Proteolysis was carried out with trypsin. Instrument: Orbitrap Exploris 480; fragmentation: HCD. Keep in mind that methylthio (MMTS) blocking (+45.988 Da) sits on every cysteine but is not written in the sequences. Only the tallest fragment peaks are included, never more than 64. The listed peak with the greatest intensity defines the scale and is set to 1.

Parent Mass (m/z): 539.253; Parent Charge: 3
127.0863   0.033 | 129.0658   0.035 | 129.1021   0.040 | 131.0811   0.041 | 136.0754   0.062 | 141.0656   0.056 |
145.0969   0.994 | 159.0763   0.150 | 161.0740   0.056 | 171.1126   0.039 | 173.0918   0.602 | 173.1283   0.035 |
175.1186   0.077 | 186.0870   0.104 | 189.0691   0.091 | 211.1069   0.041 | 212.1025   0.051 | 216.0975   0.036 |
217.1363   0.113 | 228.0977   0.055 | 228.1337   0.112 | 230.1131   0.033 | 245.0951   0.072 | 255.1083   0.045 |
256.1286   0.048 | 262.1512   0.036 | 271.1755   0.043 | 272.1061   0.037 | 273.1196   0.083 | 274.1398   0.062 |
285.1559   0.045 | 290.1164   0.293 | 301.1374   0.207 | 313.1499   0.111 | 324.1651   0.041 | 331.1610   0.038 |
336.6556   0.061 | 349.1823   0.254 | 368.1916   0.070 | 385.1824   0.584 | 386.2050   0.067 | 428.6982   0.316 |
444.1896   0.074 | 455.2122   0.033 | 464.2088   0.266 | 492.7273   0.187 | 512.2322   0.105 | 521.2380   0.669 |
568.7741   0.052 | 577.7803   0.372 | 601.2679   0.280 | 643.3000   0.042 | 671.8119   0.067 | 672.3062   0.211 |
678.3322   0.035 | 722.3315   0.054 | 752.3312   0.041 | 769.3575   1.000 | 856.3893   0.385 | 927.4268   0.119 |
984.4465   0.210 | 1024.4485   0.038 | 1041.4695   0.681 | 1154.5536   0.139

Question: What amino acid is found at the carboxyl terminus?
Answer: Arginine, symbol R.

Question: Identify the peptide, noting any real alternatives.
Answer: TATGMLGGASPAHDSSR [very strong, 99%]

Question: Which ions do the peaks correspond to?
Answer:
internal GA 129.0658
internal TG-CO 131.0811
internal TG-H2O 141.0656
a2+ 145.0969
internal TG 159.0763
internal GM-CO 161.0740
internal LG 171.1126
b2+ 173.0918
y1+ 175.1186
internal GGA 186.0870
internal GM 189.0691
internal ATG-H2O 212.1025
internal GAS 216.0975
internal LGG 228.1337
internal ATG 230.1131
b3-H2O+ 256.1286
y2+ 262.1512
internal TGM-H2O 272.1061
internal GGAS 273.1196
b3+ 274.1398
internal TGM 290.1164
y5++ 301.1374
b4-H2O+ 313.1499
b4+ 331.1610
y6++ 336.6556
y3+ 349.1823
y7++ 385.1824
y8++ 428.6982
b5-H2O+ 444.1896
y9-H2O++ 455.2122
y4+ 464.2088
y10++ 492.7273
y11-H2O++ 512.2322
y11++ 521.2380
y12-H2O++ 568.7741
y12++ 577.7803
y5+ 601.2679
y13++ 643.3000
y14++ 671.8119
y6+ 672.3062
y15++ 722.3315
y7-NH3+ 752.3312
y7+ 769.3575
y8+ 856.3893
y9+ 927.4268
y10+ 984.4465
y11-NH3+ 1024.4485
y11+ 1041.4695
y12+ 1154.5536

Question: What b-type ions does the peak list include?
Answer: b2, b3 and b4.